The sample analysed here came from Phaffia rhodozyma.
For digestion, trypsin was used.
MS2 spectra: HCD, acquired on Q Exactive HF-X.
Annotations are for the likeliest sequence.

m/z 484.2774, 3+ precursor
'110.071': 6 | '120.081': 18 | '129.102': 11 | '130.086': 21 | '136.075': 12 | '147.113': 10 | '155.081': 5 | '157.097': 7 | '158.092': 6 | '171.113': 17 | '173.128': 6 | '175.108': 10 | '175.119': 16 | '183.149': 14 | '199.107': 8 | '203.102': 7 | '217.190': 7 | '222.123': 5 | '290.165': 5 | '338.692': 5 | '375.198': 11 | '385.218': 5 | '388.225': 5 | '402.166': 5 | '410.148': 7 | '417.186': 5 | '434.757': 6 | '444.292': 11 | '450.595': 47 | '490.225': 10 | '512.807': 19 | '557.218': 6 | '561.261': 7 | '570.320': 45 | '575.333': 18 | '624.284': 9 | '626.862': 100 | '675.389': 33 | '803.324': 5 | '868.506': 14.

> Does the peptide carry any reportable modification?
No reportable modification.

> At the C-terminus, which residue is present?
Residue: arginine (R).

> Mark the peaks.
y1 = 175.119 | y4 = 444.292 | y5 = 575.333 | y8 = 868.506 | y8^2 = 434.757 | y9^2 = 512.807 | y10^2 = 570.320 | y11^2 = 626.862 | y12^2 = 675.389 | y12^3 = 450.595 | b2 = 199.107 | y1-NH3 = 158.092 | a2 = 171.113 | GV-CO internal = 129.102 | GV internal = 157.097 | LDR internal = 385.218

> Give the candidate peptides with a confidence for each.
{"TPLDRPPVMGVIR": "99%"}